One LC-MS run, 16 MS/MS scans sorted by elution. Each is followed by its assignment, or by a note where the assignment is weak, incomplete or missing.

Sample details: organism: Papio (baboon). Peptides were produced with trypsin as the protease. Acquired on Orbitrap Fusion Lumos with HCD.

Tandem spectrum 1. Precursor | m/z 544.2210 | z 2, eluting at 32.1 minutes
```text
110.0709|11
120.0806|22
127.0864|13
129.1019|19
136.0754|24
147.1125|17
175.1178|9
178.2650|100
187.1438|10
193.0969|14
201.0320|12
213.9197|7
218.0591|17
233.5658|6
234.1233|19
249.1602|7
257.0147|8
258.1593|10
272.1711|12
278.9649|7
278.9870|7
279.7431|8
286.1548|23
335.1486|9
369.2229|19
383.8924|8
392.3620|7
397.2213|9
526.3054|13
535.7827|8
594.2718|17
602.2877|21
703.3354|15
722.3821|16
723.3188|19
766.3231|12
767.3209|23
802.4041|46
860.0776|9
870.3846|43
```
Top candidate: GC[+57.0215]FEC[+71.0371]C[+57.0215]IK
Chance of being right: 75%
What each peak is:
- 870.3846: y6
- 120.0806: immonium F
- 129.1019: y1-H2O
- 723.3188: y5
- 147.1125: y1
- 218.0591: b2
- 594.2718: y4

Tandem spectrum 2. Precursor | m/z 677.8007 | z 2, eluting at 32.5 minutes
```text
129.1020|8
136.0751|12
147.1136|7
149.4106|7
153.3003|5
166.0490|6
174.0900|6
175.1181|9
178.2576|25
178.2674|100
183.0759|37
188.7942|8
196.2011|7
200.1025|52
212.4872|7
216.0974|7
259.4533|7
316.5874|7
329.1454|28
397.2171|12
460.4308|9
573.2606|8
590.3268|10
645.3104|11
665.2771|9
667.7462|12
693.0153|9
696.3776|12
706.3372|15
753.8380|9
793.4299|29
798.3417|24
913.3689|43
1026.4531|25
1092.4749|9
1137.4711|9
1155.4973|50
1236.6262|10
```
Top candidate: AQEIDC[+57.0215]SNE[+14.0157]FK
Chance of being right: 85%
What each peak is:
- 200.1025: b2
- 1155.4973: y9
- 913.3689: y7
- 183.0759: b2-NH3
- 329.1454: b3
- 1026.4531: y8
- 798.3417: y6
- 129.1020: y1-H2O
- 147.1136: y1

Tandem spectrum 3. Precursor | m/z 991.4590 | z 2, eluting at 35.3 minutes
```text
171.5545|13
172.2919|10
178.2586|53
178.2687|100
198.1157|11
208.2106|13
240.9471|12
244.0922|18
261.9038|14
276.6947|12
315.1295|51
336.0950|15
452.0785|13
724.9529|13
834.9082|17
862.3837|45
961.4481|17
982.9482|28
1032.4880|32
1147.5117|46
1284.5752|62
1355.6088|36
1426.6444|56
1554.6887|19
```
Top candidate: NEAIQAAHDAVAQE[+14.0157]GQC[+57.0215]R
Chance of being right: 75%
Also possible: NEAIQAAHDAVAQEGQC[+57.0215]R[+14.0157] (prob. 5%)
These differ only in where the modification sits.
What each peak is, taking the likeliest candidate:
- 1284.5752: y11
- 1426.6444: y13
- 315.1295: b3
- 1147.5117: y10
- 862.3837: y7
- 1355.6088: y12
- 1032.4880: y9
- 982.9482: parent-NH3²⁺
- 244.0922: b2
- 961.4481: y8

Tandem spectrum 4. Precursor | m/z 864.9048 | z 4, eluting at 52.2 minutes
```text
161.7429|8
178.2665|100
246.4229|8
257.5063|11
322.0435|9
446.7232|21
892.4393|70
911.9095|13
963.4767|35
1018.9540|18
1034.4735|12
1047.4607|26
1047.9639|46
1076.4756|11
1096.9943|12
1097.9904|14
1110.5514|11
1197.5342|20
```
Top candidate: LESLSAESHRPPGDC[+57.0215]GEVN[+0.9840]GVSGGVAPSVEAFDK isolated at M+1
Chance of being right: 90%
What each peak is:
- 892.4393: y8
- 1047.9639: y21²⁺
- 963.4767: y9
- 1047.4607: b20²⁺
- 446.7232: y8²⁺
- 1197.5342: b24²⁺
- 1018.9540: b19²⁺
- 911.9095: b17²⁺
- 1096.9943: b21²⁺
- 1076.4756: y22²⁺
- 1110.5514: b10

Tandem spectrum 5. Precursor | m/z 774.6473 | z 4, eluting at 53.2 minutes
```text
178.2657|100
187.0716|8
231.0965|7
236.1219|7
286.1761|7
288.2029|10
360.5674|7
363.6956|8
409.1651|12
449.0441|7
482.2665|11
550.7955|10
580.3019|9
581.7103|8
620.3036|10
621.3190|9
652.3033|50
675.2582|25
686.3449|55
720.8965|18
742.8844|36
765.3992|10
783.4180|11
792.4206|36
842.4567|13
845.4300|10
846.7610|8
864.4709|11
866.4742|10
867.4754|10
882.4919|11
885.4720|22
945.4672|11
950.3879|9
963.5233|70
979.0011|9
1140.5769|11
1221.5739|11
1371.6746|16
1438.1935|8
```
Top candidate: ETVKPVEVEEGESVVLPC[+71.0371]HPPPSAEPLR
Chance of being right: 40%
What each peak is:
- 963.5233: y9
- 686.3449: y12²⁺
- 792.4206: y14²⁺
- 742.8844: y13²⁺
- 885.4720: y16²⁺
- 1371.6746: y12
- 409.1651: internal-PC[+71.0371]H
- 783.4180: b7
- 1140.5769: b10
- 882.4919: b8
- 482.2665: y9²⁺
- 867.4754: y8 M+1
- 288.2029: y2
- 866.4742: y8
- 550.7955: y10²⁺
- 187.0716: internal-EG
- 286.1761: internal-SVV
- 231.0965: b2

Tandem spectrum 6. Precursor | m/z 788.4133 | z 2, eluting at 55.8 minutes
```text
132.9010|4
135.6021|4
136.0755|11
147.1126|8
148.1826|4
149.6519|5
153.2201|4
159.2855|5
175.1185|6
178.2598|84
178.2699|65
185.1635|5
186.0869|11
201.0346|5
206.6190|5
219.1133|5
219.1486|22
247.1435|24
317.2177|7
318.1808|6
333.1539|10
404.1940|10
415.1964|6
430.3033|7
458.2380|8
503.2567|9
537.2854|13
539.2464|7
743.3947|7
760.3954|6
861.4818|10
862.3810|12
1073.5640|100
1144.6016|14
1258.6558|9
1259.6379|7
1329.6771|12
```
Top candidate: VFANAPDSAC[+71.0371]VIGLK
Chance of being right: 70%
What each peak is:
- 1073.5640: y10
- 247.1435: b2
- 219.1486: a2
- 1144.6016: y11
- 537.2854: y10²⁺
- 1329.6771: y13
- 186.0869: internal-AN
- 333.1539: internal-FAN
- 861.4818: y8
- 404.1940: internal-FANA
- 503.2567: b5
- 147.1126: y1
- 430.3033: y4
- 317.2177: y3
- 415.1964: b4-NH3
- 318.1808: b3
- 219.1133: internal-FA

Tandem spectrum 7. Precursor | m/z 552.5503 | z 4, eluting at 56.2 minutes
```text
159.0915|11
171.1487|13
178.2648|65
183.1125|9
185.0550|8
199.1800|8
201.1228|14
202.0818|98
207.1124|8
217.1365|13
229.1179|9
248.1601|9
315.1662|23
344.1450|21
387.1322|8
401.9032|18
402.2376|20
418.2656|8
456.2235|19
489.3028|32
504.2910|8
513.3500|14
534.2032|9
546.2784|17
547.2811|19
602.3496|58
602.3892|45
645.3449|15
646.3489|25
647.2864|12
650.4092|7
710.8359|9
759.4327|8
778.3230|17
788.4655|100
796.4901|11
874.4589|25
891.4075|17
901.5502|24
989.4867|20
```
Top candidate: no peptide assigned

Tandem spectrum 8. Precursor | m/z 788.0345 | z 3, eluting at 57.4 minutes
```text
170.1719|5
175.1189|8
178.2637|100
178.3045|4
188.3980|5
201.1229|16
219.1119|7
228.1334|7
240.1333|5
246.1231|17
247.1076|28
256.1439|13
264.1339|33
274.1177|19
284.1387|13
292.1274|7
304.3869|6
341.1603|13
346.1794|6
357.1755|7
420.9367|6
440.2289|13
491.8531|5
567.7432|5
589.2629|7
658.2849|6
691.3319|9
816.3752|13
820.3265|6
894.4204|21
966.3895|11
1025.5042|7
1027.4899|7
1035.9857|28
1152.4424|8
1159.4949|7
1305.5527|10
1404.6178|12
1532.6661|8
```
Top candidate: QYPWGVVQVENENHC[+57.0215]D[+14.0157]FVK
Chance of being right: 15%
Also possible: QYPWGVVQVENE[+14.0157]NHC[+57.0215]DFVK (prob. 15%); QYPWGVVQVE[+14.0157]NENHC[+57.0215]DFVK (prob. 10%)
These differ only in where the modification sits.
What each peak is, taking the likeliest candidate:
- 264.1339: a2
- 1035.9857: y17²⁺
- 894.4204: y15²⁺
- 274.1177: b2-H2O
- 341.1603: internal-PWG
- 816.3752: y13²⁺
- 440.2289: internal-PWGV
- 1404.6178: y11
- 1305.5527: y10
- 1532.6661: y12
- 292.1274: b2
- 357.1755: internal-QVE

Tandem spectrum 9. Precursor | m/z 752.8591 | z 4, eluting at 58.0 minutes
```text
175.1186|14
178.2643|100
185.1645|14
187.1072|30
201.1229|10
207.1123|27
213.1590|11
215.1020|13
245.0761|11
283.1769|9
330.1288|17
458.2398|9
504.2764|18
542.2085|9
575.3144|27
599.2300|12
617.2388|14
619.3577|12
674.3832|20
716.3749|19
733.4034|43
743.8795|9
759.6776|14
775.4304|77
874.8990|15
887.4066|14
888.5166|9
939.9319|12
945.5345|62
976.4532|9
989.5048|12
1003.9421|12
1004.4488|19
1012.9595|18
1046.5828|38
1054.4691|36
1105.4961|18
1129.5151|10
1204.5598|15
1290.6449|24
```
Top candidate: KFPVFNPATEEELC[+71.0371]QVEEGDKADVDK
Chance of being right: 35%
What each peak is:
- 733.4034: b6
- 1054.4691: y18²⁺
- 716.3749: b6-NH3
- 1004.4488: y17²⁺ M+1
- 1105.4961: y10
- 330.1288: internal-DVD
- 874.8990: y15²⁺
- 1204.5598: y11
- 619.3577: b5
- 1003.9421: y17²⁺
- 1129.5151: y20-H2O²⁺
- 458.2398: internal-PVFN
- 976.4532: y9

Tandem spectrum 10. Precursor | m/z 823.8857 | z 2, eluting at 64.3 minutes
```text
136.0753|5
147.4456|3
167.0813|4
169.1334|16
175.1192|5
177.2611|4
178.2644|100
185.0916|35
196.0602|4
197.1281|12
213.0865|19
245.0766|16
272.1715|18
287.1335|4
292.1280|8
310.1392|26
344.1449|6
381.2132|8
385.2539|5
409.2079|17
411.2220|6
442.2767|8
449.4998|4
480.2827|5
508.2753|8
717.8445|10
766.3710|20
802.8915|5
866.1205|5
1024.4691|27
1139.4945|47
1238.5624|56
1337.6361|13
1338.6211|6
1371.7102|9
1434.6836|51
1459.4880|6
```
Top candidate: DPPVVDC[+71.0371]TC[+57.0215]FGLPR
Chance of being right: 70%
What each peak is:
- 1238.5624: y10
- 1434.6836: y12
- 1139.4945: y9
- 185.0916: a2
- 1024.4691: y8
- 310.1392: b3
- 766.3710: y13²⁺
- 213.0865: b2
- 272.1715: y2
- 409.2079: b4
- 169.1334: internal-PV-CO
- 1337.6361: y11
- 197.1281: internal-PV
- 717.8445: y12²⁺
- 292.1280: b3-H2O
- 508.2753: b5
- 381.2132: a4
- 442.2767: y4
- 411.2220: internal-PVVD
- 175.1192: y1
- 480.2827: a5
- 385.2539: y3

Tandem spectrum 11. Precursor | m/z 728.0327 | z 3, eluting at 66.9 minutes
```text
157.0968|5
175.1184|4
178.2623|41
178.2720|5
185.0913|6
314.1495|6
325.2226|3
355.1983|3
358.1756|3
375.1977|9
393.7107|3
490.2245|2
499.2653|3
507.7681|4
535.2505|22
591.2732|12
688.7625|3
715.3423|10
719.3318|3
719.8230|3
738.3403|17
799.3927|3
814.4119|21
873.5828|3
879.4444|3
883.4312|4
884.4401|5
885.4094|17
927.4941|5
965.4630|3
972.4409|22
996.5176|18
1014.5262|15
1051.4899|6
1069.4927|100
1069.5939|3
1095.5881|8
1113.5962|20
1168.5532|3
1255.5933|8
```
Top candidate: none found

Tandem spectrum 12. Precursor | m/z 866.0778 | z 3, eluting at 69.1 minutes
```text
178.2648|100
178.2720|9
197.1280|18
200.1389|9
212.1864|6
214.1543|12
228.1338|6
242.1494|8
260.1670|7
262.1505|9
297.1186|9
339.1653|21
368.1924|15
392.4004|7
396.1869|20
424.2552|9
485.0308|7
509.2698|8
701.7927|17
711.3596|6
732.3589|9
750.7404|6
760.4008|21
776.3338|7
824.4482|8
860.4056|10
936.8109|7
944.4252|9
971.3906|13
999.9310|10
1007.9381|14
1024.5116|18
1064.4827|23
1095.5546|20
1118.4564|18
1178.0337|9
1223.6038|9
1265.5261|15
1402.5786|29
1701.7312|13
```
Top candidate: QLNIIQNAEAVHFFC[+57.0215]NYE[+14.0157]ESR
Chance of being right: 45%
Also possible: QLNIIQNAEAVHFFC[+57.0215]NYEE[+14.0157]SR (prob. 45%)
These differ only in where the modification sits.
What each peak is, taking the likeliest candidate:
- 1402.5786: y10
- 1064.4827: y17²⁺
- 339.1653: b3-NH3
- 1118.4564: y8
- 701.7927: y10²⁺
- 1265.5261: y9
- 1007.9381: y16²⁺
- 971.3906: y7
- 1701.7312: y13
- 214.1543: a2
- 860.4056: parent-NH3³⁺
- 1178.0337: y19²⁺
- 262.1505: y2
- 242.1494: b2

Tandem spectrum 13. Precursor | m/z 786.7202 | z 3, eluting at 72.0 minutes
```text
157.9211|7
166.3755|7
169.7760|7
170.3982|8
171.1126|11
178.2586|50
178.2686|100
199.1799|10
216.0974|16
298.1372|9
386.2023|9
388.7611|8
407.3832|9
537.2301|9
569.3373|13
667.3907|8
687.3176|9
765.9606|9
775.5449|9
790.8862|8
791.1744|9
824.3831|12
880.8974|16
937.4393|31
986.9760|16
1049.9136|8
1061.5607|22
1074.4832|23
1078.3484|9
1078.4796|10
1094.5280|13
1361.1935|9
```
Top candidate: AVSQVLDSLEEIHALTDC[+57.0215]SE[+14.0157]K
Chance of being right: 35%
What each peak is:
- 937.4393: y8
- 1074.4832: y9
- 880.8974: y15²⁺
- 986.9760: y17²⁺
- 1094.5280: y19²⁺
- 171.1126: b2
- 537.2301: y4
- 386.2023: b4

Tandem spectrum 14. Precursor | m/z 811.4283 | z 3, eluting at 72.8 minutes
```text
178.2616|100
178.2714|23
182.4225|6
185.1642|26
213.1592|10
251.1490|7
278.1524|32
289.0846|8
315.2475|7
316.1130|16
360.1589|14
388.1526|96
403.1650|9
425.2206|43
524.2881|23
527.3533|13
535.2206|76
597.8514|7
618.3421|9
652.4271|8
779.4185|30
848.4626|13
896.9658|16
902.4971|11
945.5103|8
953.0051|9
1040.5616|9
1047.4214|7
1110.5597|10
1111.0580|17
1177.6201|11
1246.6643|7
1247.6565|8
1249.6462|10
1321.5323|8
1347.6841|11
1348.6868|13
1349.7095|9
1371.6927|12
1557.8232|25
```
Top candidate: VLGEEISFPLTGC[+71.0371]LGQVVEDKK
Chance of being right: 35%
What each peak is:
- 779.4185: y14²⁺
- 185.1642: a2
- 1557.8232: y14
- 1111.0580: y20²⁺ M+1
- 1348.6868: y12 M+1
- 902.4971: y8
- 1347.6841: y12
- 213.1592: b2
- 1110.5597: y20²⁺
- 953.0051: y17²⁺
- 618.3421: y5

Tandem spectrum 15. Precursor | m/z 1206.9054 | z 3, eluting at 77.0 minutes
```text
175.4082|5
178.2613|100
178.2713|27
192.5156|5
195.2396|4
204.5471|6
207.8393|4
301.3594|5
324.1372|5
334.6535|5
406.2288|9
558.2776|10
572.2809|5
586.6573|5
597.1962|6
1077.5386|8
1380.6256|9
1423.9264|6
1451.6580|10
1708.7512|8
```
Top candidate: VTEEVVANM[+15.9949]PEGLTPDLVQEAC[+57.0215]E[+14.0157]SELNEVTGTK
Chance of being right: 30%
What each peak is:
- 1451.6580: y13
- 558.2776: b5
- 406.2288: y4
- 1380.6256: y12
- 1077.5386: y10
- 1708.7512: y15

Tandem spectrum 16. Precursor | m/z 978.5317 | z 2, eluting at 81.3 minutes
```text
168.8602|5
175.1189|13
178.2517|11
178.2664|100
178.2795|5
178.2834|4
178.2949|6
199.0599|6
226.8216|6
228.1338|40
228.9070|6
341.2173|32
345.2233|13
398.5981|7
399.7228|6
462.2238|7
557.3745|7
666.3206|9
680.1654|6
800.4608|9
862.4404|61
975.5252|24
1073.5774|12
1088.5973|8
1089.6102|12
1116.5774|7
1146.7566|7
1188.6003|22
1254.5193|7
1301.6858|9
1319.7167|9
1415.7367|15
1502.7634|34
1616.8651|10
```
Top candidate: LNIISNLDC[+71.0371]VNEVIGIR
Chance of being right: 75%
What each peak is:
- 228.1338: b2
- 1502.7634: y13
- 341.2173: b3
- 1188.6003: y10
- 1415.7367: y12
- 175.1189: y1
- 345.2233: y3
- 1073.5774: y9
- 1301.6858: y11
- 800.4608: y7
- 557.3745: y5